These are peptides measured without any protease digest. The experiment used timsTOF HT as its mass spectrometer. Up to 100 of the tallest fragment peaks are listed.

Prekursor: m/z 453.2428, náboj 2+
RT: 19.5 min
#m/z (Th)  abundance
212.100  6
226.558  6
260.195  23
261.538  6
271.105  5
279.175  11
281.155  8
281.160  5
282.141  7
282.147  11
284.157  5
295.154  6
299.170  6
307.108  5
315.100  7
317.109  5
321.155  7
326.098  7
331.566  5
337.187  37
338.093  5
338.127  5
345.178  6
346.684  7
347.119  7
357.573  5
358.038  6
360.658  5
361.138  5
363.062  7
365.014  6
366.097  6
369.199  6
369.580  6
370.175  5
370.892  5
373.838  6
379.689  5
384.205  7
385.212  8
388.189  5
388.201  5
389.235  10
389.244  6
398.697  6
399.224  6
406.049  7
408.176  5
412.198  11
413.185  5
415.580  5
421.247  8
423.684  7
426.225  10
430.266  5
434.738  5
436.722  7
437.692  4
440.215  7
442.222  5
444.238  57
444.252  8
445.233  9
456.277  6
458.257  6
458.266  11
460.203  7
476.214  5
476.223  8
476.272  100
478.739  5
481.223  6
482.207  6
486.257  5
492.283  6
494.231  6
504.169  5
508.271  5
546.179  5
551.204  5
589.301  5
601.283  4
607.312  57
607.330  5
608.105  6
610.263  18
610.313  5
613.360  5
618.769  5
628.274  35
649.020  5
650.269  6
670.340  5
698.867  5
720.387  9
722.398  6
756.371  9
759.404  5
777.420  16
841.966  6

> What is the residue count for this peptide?
Residues: 8.

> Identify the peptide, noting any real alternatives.
QGIMSEKL (prob. 99%)

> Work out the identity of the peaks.
260.20 → y2
389.24 → y3
476.27 → y4
607.31 → y5
720.39 → y6
777.42 → y7
299.17 → b3
458.26 → y4-H2O
589.30 → y5-H2O
295.15 → y5-H2O(2+)
759.40 → y7-H2O
281.16 → b3-H2O
282.15 → b3-NH3
412.20 → b4-H2O
413.19 → b4-NH3
628.27 → b6-H2O
756.37 → b7-H2O
444.24 → parent-H2O(2+)
345.18 → int SEK
476.21 → int MSEK

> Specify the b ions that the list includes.
b3.

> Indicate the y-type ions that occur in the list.
y2, y3, y4, y5, y6 and y7.

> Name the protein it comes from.
Microtubule-actin cross-linking factor 1, isoforms 6/7 (Macf1, Q69ZZ9), residues 1342 to 1349.

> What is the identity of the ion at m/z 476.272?
The peak at m/z 476.272 is the ion y4, which here means the last 4 residues (SEKL), charge 1+.